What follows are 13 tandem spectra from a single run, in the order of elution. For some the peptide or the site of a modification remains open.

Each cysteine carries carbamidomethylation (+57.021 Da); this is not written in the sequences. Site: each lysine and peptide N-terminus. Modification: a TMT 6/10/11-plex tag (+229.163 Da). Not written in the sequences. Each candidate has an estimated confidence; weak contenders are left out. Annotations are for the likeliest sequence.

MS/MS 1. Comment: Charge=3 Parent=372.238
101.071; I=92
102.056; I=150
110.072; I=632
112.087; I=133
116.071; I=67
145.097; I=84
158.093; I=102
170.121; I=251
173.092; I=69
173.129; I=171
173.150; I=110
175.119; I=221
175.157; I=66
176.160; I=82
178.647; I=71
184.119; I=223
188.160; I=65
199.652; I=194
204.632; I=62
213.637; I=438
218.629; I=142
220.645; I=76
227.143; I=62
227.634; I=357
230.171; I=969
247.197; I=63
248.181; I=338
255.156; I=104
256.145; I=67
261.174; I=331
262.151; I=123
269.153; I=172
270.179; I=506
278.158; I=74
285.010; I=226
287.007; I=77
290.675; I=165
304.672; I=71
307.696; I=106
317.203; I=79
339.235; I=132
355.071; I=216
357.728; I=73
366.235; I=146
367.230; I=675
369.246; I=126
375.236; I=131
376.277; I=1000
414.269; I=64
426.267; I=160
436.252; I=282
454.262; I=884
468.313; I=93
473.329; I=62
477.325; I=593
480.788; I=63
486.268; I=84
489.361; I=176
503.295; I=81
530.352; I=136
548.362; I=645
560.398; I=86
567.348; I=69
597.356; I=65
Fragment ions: no assignments
Proposed sequence: no peptide assigned

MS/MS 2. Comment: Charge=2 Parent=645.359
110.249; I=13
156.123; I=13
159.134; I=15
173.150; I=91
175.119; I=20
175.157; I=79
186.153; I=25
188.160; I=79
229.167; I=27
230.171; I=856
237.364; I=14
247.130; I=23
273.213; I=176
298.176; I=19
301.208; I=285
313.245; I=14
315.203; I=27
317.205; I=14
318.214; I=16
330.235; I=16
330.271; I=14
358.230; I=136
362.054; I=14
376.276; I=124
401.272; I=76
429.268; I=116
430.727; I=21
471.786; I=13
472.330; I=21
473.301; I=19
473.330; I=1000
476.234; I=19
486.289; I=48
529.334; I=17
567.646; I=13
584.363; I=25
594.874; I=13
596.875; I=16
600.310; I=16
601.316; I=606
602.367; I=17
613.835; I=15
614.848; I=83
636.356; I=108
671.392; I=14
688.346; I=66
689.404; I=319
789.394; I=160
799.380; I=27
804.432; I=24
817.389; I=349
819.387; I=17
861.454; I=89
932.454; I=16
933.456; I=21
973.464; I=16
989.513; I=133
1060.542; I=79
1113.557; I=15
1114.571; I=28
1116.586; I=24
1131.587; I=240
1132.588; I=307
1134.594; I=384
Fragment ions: 230.171 -> whole tag | 273.213 -> a1 | 301.208 -> b1 | 376.276 -> y1 | 473.330 -> y2 | 486.289 -> b3 | 584.363 -> y3-H2O | 601.316 -> b4 | 602.367 -> y3 | 636.356 -> p-H2O++ | 671.392 -> y4-H2O | 688.346 -> b5 | 689.404 -> y4 | 789.394 -> a6 | 799.380 -> b6-H2O | 804.432 -> y5 | 817.389 -> b6 | 989.513 -> y7
Proposed sequence: AANDSEPK
Conf.: toss-up
Next best: nothing close

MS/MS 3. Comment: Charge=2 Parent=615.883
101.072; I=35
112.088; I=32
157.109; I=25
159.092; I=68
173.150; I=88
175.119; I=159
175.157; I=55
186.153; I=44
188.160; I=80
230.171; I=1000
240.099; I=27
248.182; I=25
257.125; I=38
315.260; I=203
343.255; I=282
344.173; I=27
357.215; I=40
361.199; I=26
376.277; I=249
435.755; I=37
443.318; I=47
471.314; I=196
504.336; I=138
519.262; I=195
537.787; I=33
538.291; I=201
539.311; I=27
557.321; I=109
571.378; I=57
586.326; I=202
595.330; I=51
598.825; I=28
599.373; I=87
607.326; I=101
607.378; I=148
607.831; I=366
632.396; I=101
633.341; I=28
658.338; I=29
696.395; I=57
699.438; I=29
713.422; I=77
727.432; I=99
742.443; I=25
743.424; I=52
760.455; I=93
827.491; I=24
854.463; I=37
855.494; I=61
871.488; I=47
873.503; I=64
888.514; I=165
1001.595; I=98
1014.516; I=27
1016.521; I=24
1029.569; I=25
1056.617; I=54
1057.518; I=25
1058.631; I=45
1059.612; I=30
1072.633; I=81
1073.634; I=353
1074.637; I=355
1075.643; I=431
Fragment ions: no assignments
Proposed sequence: none found

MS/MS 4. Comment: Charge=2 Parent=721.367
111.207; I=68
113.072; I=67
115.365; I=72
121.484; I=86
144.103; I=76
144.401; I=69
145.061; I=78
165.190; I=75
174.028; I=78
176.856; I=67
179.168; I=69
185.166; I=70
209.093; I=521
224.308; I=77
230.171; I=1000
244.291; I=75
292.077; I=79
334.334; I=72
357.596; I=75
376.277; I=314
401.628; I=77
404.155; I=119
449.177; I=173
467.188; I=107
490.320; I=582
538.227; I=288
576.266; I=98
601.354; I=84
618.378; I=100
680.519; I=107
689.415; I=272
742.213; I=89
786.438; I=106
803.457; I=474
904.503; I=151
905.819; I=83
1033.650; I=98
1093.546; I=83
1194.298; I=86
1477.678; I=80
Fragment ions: no assignments
Proposed sequence: no reliable match

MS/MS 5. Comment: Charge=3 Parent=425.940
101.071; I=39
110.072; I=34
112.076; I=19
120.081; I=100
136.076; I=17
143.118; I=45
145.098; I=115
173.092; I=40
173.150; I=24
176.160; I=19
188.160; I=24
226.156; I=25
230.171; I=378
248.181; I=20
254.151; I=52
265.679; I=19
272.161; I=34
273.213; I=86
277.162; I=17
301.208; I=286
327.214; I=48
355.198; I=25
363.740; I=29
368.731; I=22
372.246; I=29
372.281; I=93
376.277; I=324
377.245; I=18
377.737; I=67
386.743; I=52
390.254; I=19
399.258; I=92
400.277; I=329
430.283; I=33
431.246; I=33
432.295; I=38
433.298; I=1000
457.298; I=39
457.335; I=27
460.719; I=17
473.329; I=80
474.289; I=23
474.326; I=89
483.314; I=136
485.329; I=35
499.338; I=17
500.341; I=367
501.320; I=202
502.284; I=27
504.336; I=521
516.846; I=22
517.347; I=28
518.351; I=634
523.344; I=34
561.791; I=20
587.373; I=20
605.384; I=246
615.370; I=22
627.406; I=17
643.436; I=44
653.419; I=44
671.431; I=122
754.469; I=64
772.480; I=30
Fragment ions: 101.071 -> immonium Q | 230.171 -> whole tag | 376.277 -> y1 | 433.298 -> y2 | 504.336 -> y3 | 587.373 -> y4-H2O | 605.384 -> y4 | 643.436 -> a4 | 653.419 -> b4-H2O | 671.431 -> b4 | 754.469 -> b5-H2O | 772.480 -> b5
Proposed sequence: SQILTAGK
Conf.: likely
Next best: nothing close

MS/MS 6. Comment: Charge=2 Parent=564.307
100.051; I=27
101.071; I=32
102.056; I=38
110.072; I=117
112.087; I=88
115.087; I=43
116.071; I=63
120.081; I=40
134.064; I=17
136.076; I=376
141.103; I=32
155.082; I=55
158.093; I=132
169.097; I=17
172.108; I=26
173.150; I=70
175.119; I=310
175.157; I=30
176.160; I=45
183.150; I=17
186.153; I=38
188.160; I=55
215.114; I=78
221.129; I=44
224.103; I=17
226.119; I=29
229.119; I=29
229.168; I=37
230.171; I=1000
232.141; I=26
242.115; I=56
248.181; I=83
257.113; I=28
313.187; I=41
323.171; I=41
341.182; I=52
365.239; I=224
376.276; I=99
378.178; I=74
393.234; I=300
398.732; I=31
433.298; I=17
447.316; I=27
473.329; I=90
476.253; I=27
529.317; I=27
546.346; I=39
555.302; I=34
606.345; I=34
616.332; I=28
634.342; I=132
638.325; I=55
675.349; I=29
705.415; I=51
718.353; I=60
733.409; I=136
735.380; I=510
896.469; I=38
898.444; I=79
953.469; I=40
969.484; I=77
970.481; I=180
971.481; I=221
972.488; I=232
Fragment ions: no assignments
Proposed sequence: unidentified

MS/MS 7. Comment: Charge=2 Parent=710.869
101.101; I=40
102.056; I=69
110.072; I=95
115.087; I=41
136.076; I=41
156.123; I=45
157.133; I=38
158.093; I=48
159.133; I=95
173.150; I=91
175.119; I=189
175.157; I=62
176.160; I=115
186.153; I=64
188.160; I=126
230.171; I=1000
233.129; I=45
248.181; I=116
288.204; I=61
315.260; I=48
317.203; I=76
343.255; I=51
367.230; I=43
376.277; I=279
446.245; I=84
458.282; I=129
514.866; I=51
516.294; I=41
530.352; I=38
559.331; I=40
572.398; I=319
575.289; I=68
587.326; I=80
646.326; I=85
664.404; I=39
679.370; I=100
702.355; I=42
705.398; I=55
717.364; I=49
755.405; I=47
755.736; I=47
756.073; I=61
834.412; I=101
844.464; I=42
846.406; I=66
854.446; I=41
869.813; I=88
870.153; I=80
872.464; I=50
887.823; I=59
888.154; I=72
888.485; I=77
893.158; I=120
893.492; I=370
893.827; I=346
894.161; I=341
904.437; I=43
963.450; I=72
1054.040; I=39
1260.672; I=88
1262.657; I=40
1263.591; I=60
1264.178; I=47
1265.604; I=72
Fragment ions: 102.056 -> immonium E | 136.076 -> immonium Y | 158.093 -> y1-NH3 | 175.119 -> y1 | 230.171 -> whole tag | 315.260 -> a1 | 343.255 -> b1 | 458.282 -> b2 | 559.331 -> a3 | 587.326 -> b3 | 702.355 -> p-NH3++ | 834.412 -> y7 | 844.464 -> a6 | 854.446 -> b6-H2O | 872.464 -> b6 | 963.450 -> y8
Proposed sequence: IDEPSTPYNR
Conf.: likely
Next best: nothing close

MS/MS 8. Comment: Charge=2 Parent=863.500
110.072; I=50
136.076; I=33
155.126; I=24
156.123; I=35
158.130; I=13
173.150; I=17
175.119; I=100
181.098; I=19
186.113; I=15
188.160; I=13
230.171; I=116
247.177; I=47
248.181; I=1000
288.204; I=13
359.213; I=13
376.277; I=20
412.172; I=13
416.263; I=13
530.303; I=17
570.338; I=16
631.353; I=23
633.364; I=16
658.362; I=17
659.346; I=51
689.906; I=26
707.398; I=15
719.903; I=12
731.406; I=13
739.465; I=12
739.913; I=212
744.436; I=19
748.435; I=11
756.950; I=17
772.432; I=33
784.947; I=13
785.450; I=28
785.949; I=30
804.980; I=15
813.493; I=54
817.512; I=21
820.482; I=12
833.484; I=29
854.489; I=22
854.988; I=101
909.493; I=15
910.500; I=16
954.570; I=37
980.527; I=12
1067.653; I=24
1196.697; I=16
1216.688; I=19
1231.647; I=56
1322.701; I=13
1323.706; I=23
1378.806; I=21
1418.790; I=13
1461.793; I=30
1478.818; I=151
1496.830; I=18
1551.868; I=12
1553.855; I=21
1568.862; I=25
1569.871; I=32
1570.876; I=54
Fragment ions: no assignments
Proposed sequence: unassigned

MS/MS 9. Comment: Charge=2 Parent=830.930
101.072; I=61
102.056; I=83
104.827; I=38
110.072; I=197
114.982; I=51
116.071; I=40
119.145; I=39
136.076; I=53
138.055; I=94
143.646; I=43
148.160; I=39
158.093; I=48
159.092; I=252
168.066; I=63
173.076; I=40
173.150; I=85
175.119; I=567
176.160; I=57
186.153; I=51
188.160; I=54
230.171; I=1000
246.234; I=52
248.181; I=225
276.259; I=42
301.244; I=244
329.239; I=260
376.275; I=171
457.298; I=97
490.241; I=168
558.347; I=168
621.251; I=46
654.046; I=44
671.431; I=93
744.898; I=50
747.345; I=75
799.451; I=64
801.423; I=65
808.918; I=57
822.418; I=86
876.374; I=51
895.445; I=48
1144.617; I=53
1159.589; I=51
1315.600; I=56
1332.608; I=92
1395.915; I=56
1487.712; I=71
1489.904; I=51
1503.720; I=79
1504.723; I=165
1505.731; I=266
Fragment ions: 101.072 -> immonium Q | 102.056 -> immonium E | 158.093 -> y1-NH3 | 159.092 -> immonium W | 175.119 -> y1 | 230.171 -> whole tag | 301.244 -> a1 | 329.239 -> b1 | 457.298 -> b2 | 490.241 -> y3 | 558.347 -> b3 | 671.431 -> b4 | 747.345 -> y5 | 822.418 -> p-NH3++ | 1315.600 -> y10-NH3
Proposed sequence: VQTLNEQEWER
Conf.: very likely
Next best: nothing close
Matched intensity: 54%

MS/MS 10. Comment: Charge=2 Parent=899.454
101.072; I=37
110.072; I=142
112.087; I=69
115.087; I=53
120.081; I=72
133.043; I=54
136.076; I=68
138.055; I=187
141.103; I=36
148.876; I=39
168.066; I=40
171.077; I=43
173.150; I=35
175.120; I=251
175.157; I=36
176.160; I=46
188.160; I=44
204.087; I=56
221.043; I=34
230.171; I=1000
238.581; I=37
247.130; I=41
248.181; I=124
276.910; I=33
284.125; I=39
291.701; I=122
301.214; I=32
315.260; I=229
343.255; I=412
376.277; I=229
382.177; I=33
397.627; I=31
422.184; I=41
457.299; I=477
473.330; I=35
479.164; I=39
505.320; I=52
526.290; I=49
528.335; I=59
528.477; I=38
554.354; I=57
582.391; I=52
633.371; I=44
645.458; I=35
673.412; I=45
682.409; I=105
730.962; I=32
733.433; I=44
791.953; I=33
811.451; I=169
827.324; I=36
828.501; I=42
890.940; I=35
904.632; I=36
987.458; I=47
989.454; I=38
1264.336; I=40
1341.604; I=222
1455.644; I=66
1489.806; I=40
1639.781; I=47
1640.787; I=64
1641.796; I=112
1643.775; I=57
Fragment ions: 101.072 -> immonium Q | 112.087 -> immonium R-NH3 | 133.043 -> immonium C(cam) | 136.076 -> immonium Y | 175.120 -> y1 | 230.171 -> whole tag | 315.260 -> a1 | 343.255 -> b1 | 422.184 -> y3 | 457.299 -> b2 | 554.354 -> b3 | 682.409 -> b4 | 811.451 -> b5 | 890.940 -> p-NH3++ | 987.458 -> y8 | 1341.604 -> y11 | 1455.644 -> y12
Proposed sequence: LNPQEYLTSTSCR
Conf.: likely
Next best: nothing close

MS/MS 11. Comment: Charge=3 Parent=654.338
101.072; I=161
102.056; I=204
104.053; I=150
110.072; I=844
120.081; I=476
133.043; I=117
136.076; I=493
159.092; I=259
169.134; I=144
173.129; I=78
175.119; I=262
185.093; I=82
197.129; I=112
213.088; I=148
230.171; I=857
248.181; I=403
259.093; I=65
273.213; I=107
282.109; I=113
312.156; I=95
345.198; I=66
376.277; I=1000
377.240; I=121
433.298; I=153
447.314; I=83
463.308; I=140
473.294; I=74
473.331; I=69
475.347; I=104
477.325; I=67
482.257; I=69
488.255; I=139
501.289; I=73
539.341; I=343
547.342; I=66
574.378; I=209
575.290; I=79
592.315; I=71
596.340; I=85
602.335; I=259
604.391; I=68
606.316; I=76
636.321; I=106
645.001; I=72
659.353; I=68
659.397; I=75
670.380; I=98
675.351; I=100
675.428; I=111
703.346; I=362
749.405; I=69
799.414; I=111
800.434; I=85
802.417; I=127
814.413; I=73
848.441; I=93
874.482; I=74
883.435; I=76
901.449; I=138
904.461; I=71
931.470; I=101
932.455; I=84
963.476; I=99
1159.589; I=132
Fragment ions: 101.072 -> immonium Q | 102.056 -> immonium E | 110.072 -> immonium H | 120.081 -> immonium F | 175.119 -> y1 | 230.171 -> whole tag | 312.156 -> int PVD | 488.255 -> b2 | 575.290 -> b3 | 606.316 -> y4 | 675.351 -> a4 | 703.346 -> b4 | 802.417 -> b5 | 848.441 -> y6 | 963.476 -> y7 | 1159.589 -> y9
Proposed sequence: EESQVPVDEIFFHR
Conf.: very likely
Next best: nothing close
Matched intensity: 38%

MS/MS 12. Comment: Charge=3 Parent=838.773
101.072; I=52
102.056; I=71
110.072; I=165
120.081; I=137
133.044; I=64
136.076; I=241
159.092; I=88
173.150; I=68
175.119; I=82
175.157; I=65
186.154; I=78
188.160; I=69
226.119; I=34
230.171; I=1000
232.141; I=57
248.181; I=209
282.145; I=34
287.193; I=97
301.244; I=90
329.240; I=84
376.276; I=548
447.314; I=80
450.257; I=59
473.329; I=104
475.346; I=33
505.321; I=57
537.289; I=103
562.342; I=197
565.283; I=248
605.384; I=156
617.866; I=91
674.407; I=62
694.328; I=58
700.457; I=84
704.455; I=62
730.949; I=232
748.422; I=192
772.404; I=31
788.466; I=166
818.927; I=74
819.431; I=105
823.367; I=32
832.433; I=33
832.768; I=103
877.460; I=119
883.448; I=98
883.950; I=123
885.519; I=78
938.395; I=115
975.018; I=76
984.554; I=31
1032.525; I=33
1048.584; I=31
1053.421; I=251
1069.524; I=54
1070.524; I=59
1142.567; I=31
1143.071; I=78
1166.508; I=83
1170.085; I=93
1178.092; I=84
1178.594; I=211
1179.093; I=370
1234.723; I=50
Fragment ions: no assignments
Proposed sequence: unknown

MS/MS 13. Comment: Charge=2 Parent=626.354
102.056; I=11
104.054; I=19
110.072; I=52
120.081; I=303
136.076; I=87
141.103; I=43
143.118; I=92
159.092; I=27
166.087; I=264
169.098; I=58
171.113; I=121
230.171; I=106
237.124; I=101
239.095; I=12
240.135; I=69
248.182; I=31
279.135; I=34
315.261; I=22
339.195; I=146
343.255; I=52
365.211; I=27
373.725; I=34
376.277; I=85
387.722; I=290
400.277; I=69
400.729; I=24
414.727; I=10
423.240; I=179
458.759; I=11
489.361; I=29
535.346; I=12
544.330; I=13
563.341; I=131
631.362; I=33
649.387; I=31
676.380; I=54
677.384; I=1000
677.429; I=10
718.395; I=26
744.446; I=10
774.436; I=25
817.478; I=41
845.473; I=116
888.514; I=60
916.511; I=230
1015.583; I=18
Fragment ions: no assignments
Proposed sequence: no reliable match

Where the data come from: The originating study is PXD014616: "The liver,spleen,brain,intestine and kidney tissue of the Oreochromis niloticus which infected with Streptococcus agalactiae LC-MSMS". Taxon: Oreochromis niloticus niloticus. Sample conditions: fraction: 5. The proteins were cleaved with trypsin. How were the spectra acquired? On Q Exactive, using HCD.